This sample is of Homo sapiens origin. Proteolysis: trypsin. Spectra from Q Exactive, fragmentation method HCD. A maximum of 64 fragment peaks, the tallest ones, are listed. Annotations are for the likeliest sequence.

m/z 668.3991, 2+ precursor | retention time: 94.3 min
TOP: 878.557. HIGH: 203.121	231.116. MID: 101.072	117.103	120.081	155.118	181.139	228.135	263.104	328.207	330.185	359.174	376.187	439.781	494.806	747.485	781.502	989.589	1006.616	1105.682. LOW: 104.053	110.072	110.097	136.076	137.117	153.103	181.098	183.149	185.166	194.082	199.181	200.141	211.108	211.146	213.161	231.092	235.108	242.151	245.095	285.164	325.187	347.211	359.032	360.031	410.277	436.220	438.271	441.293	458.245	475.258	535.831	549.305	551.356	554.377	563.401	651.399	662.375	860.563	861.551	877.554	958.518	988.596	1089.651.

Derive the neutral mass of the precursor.
1334.784 Da, found by subtracting 1.00728 from the m/z and multiplying the difference by 2.

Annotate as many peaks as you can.
101.07 immonium Q; 104.05 immonium M; 120.08 immonium F; 181.14 y1; 183.15 int PI-CO; 200.14 int VQ-CO; 203.12 a2; 211.15 int PI; 228.14 int VQ; 231.12 b2; 325.19 int VQP; 328.21 y2; 330.19 b3; 359.17 int MVQ; 438.27 int VQPI; 439.78 y7²⁺; 441.29 y3; 458.25 b4; 551.36 int PINLI; 554.38 y4; 651.40 y5-NH3; 781.50 y6; 878.56 y7; 989.59 y8-NH3; 1006.62 y8; 1105.68 y9

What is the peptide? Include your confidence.
VMVQPINLIFR(+6)
ID confidence: 99%

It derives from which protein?
Small nuclear ribonucleoprotein E (SNRPE, P62304), residues 13 to 23.

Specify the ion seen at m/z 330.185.
The peak at m/z 330.185 is the ion b3, which here means the first 3 residues (VMV), charge 1+.

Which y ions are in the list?
y1, y2, y3, y4, y6, y7, y8 and y9.

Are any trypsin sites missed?
No missed sites.